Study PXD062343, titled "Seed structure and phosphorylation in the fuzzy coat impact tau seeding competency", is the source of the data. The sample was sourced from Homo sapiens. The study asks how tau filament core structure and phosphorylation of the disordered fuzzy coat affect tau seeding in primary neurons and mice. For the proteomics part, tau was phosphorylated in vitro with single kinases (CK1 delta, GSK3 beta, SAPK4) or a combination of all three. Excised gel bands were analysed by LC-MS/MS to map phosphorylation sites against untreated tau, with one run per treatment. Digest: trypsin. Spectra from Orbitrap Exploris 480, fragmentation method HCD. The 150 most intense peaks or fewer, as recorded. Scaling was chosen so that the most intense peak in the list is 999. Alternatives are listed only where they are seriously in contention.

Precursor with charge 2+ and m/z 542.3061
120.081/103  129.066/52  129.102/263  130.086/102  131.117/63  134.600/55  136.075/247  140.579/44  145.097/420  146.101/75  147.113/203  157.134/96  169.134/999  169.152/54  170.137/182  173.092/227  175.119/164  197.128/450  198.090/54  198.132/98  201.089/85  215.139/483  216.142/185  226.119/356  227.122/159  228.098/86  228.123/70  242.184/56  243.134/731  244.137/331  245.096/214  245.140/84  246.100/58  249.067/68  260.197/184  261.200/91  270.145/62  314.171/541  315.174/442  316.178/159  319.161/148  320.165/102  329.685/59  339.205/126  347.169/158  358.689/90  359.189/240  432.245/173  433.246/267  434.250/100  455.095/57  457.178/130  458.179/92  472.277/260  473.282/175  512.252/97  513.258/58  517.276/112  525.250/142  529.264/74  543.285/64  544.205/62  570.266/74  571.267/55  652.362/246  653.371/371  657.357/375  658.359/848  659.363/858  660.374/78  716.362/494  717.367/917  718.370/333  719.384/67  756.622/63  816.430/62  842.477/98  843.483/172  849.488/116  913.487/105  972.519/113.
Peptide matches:
* IEAIPQID[Carbamidomethyl]K (fairly confident, 90%)
Molecular formula: C48H82N12O16
Monoisotopic mass: 1082.5972 Da
Precursor error: +0.4 ppm
Matched intensity: 22%
Backbone bonds with an ion: 6 of 8
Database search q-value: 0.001
Protein match: Glutathione S-transferase class-mu 26 kDa isozyme (P08515)
Location: 183-191
Species: Schistosoma japonicum
Precursor neutral mass: 1082.598 Da
Order not fixed by the main ion series: I1-E2, P5-Q6
Fragment annotation:
147.113 → y1
319.161 → y2
432.245 → y3
657.357 → y5
243.134 → b2
314.171 → b3
652.362 → b6
129.102 → y1-H2O
130.086 → y1-NH3
215.139 → a2
339.205 → IPQ internal
216.142 → a2 iso1